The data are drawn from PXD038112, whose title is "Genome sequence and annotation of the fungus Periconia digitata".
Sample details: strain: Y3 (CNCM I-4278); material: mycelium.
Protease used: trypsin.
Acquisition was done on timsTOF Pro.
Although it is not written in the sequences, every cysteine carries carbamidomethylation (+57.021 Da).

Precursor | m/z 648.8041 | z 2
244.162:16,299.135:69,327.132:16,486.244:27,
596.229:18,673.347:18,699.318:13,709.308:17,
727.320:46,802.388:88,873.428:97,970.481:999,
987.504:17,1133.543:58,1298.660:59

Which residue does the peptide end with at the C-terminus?
Lysine, i.e. K.

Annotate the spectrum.
244.162 y2 | 673.347 y6 | 802.388 y7 | 873.428 y8 | 970.481 y9 | 1133.543 y10 | 327.132 b2 | 299.135 a2

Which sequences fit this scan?
YYPAEDNSLPK (almost certain, 99%)

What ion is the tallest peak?
The annotation at m/z 970.481 is y9, which stands for the last 9 residues (PAEDNSLPK), charge 1+.

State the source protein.
60S ribosomal protein L6 (PDIGIT_LOCUS1943, A0A9W4U5S3), residues 27 to 37.

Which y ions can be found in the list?
y2, y6, y7, y8, y9 and y10.